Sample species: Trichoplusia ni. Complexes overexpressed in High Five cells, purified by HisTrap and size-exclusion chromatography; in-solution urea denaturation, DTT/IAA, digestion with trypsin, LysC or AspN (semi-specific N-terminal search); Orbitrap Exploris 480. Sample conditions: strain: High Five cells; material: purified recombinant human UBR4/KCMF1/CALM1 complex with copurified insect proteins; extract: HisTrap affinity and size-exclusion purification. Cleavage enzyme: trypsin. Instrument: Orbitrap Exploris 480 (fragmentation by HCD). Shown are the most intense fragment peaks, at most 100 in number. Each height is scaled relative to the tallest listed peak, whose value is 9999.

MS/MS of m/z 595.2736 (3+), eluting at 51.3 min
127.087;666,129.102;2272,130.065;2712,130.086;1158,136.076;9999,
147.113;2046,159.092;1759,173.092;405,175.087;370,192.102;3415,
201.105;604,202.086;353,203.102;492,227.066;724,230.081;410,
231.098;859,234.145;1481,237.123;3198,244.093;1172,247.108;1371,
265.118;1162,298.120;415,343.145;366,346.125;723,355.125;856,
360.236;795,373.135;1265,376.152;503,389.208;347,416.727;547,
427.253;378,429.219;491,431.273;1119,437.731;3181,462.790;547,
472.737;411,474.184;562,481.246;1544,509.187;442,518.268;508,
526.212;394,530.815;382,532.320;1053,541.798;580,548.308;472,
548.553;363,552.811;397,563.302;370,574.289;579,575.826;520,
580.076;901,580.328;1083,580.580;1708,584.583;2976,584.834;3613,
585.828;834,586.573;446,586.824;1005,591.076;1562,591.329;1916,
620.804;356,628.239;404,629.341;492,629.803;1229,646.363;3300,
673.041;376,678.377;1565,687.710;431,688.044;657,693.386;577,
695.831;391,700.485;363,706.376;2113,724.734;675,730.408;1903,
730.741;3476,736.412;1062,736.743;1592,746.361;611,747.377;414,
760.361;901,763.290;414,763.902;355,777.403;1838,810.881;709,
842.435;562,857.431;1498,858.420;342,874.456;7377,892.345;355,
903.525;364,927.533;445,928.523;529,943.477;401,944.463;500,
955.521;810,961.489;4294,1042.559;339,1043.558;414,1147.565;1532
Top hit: YTEDQWSPMNTAGRK
Est. probability: 0.99
Chemical formula: C76H114N22O26S | Error: -0.3 ppm | Intensity explained: 54% | Protein's organism: Trichoplusia ni
Ions assigned:
129.102  y1-18
130.086  y1-17
136.076  Y immonium
147.113  y1
159.092  W immonium
173.092  int(TA)
203.102  int(TE-28)
231.098  int(TE)
237.123  a2
244.093  int(DQ)
247.108  b2-18
265.118  b2
343.145  int(PMN)
346.125  int(TED)
355.125  int(EDQ-18)
360.236  y3
373.135  int(EDQ)
376.152  b3-18
389.208  y7^2
429.219  y8-17^2
431.273  y4
437.731  y8^2
472.737  y9-17^2
474.184  int(TEDQ)
481.246  y9^2
509.187  b4
532.320  y5
574.289  y10^2
629.341  y6-17
629.803  y11-17^2
646.363  y6
695.831  y12^2
777.403  y7
810.881  y14^2
857.431  y8-17
874.456  y8
892.345  b7-18
943.477  y9-18
944.463  y9-17
961.489  y9
1147.565  y10